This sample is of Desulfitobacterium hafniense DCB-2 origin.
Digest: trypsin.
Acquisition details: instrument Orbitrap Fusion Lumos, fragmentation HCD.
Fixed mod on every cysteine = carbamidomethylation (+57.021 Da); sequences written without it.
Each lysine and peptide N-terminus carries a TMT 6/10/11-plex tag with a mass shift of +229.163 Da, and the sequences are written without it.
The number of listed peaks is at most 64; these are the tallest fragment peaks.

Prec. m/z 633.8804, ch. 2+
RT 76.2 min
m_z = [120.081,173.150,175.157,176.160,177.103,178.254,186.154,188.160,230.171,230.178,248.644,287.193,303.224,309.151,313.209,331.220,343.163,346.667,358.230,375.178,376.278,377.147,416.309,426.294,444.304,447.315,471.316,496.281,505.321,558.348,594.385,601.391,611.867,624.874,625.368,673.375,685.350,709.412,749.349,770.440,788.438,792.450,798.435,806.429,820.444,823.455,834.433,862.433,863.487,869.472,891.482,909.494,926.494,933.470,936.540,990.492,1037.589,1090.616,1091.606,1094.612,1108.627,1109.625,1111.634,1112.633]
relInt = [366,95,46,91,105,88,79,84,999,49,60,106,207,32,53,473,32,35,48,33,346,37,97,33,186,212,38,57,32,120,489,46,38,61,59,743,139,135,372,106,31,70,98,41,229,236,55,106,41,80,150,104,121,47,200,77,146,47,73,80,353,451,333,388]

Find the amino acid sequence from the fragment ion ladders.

Charge 2+ and m/z 633.8804 put the neutral mass of the precursor at 1265.746 Da.

y series (read from the C-terminus; start 19.018, water plus a proton):
y1 376.278: +357.260 = K(+229.16)
y2 447.315: +71.037 = A
y3 594.385: +147.070 = F
y4 709.412: +115.027 = D
y5 823.455: +114.043 = N
y6 936.540: +113.085 = L/I
The whole peptide (MH+) lies 330.21 above the last y ion, matching T with the terminal +229.16

b ions: N-terminus first, starting mass one proton (1.007):
b1 331.220: +330.213 = T with the terminal +229.16
b2 444.304: +113.084 = L/I
b3 558.348: +114.044 = N
b4 673.375: +115.027 = D
b5 820.444: +147.069 = F
b6 891.482: +71.038 = A
Step from the final b ion to the whole peptide (MH+ - H2O): 357.26 = K(+229.16)

Answer: the peptide is TINDFAK, with calculated mass 1265.739 Da. These steps cannot tell L from I.

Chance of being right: 0.99
Peak labels: 120.081 = imm F, 230.171 = cleaved tag, 303.224 = a1, 331.220 = b1, 343.163 = internal IND, 376.278 = y1, 377.147 = internal NDF, 416.309 = a2, 426.294 = b2-H2O, 444.304 = b2, 447.315 = y2, 558.348 = b3, 594.385 = y3, 624.874 = prec-H2O++, 625.368 = prec-NH3++, 673.375 = b4, 709.412 = y4, 792.450 = a5, 806.429 = y5-NH3, 820.444 = b5, 823.455 = y5, 863.487 = a6, 891.482 = b6, 936.540 = y6